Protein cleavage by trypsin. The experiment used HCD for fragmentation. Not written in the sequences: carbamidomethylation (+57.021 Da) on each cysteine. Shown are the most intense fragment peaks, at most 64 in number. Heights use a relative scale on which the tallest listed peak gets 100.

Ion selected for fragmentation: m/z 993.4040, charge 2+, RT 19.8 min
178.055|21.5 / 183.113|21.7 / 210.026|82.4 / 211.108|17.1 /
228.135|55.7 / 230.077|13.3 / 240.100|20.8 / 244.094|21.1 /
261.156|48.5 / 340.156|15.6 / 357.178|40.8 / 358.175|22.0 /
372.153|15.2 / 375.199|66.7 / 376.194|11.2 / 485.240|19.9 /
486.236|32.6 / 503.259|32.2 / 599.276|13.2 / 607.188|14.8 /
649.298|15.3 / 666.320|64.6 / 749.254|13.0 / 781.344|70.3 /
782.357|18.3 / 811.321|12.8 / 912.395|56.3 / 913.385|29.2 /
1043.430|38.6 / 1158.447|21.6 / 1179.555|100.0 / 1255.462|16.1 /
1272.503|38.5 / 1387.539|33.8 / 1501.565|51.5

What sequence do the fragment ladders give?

Precursor record: m/z 993.4040 | charge 2+ | neutral mass 1984.793 Da.

Take water plus a proton (19.018) as the start and read the y series from the C-terminus:
y2 261.156: +242.138 = a gap, perhaps E + L/I, or K + N
y3 375.199: +114.043 = N
y4 503.259: +128.060 = Q
y5 666.320: +163.061 = Y
y6 781.344: +115.024 = D
y7 912.395: +131.051 = M
y8 1043.430: +131.035 = M
y9 1158.447: +115.017 = D
y10 1272.503: +114.056 = N
y11 1387.539: +115.036 = D
y12 1501.565: +114.026 = N
Gap between the last y ion and the whole peptide (MH+): 484.24 = unidentified residues

The b series goes from the N-terminus, and its starting value is a proton (1.007):
b2 228.135: +227.128 = a gap, perhaps A + R, or L/I + N, or Q + V
b3 357.178: +129.043 = E
b4 485.240: +128.062 = Q
b5 599.276: +114.036 = N

These steps get as far as [gap 227.128]EQNDNDMMDYQN[gap 242.138], leaving the gaps open.

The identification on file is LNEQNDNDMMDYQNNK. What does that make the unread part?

LN accounts for the 227.128 gap (calc. 227.127).
NK accounts for the 242.138 gap (calc. 242.138).
Its calculated mass is 1984.789 Da, and the precursor gives 1984.793.

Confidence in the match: 0.99
Peak annotations:
| m/z | ion |
|---|---|
| 261.156 | y2 +NK |
| 375.199 | y3 +N |
| 503.259 | y4 +Q |
| 666.320 | y5 +Y |
| 781.344 | y6 +D |
| 912.395 | y7 +M |
| 1043.430 | y8 +M |
| 1158.447 | y9 +D |
| 1272.503 | y10 +N |
| 1387.539 | y11 +D |
| 1501.565 | y12 +N |
| 228.135 | b2 +LN |
| 357.178 | b3 +E |
| 485.240 | b4 +Q |
| 599.276 | b5 +N |
| 358.175 | y3-NH3 |
| 486.236 | y4-NH3 |
| 649.298 | y5-NH3 |
| 1255.462 | y10-NH3 |
| 211.108 | b2-NH3 |
| 340.156 | b3-NH3 |
| 811.321 | b7-NH3 |
| 230.077 | int. ND |
| 244.094 | int. NE |
| 372.153 | int. NEQ |